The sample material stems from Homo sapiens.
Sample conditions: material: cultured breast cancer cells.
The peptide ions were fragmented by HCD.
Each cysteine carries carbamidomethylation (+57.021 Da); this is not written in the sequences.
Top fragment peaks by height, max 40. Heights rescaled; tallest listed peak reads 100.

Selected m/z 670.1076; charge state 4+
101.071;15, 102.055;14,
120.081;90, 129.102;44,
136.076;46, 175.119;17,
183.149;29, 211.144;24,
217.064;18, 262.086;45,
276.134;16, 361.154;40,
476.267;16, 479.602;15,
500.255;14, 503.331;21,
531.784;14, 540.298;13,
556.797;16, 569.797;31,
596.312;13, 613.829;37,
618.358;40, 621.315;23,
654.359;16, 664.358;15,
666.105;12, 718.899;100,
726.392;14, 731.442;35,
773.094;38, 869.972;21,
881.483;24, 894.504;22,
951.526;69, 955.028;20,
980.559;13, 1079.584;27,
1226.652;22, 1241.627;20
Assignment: M(+15.99)NVGTRPINLEPIFQGYIDSLKR
Estimated confidence: confident
Other possibilities: none
PTMs: oxidation on M1
Formula: C119H193N33O35S
Calculated monoisotopic mass: 2676.4058 Da
Intensity explained: 80%
Organism: Homo sapiens
Order taken from the database: M1-N2, G4-N9, P12-I13, S20-K22
Fragment annotation: 101.07 (immonium Q), 102.06 (immonium E), 120.08 (immonium F), 136.08 (immonium Y), 175.12 (y(1)), 183.15 (int PI-CO), 211.14 (int PI), 262.09 (b(2)), 276.13 (int FQ), 361.15 (b(3)), 476.27 (y(8)++), 479.60 (y(12)+++), 500.26 (b(9)++), 503.33 (y(4)), 531.78 (y(9)-NH3++), 540.30 (y(9)++), 556.80 (b(10)++), 613.83 (y(10)++), 618.36 (y(5)), 621.32 (b(11)++), 718.90 (y(12)++), 726.39 (b(13)++), 731.44 (y(6)), 773.09 (y(20)+++), 894.50 (y(7)), 951.53 (y(8)), 1079.58 (y(9)), 1226.65 (y(10)), 1241.63 (b(11))